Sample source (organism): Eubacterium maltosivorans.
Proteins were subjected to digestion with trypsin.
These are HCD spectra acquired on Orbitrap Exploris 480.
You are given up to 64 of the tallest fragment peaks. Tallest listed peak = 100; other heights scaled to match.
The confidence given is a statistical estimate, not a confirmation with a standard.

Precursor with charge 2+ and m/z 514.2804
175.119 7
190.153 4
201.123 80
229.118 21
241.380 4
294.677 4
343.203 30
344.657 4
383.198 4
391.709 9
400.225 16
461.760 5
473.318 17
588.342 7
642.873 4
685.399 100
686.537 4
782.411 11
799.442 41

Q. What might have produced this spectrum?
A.
#1 DINPDAVKR | 99%

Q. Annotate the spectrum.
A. 175.119 is y1+; 201.123 is a2+; 229.118 is b2+; 294.677 is y5++; 343.203 is y6++; 391.709 is y7-NH3++; 400.225 is y7++; 473.318 is y4+; 588.342 is y5+; 685.399 is y6+; 782.411 is y7-NH3+; 799.442 is y7+

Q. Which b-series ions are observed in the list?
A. b2.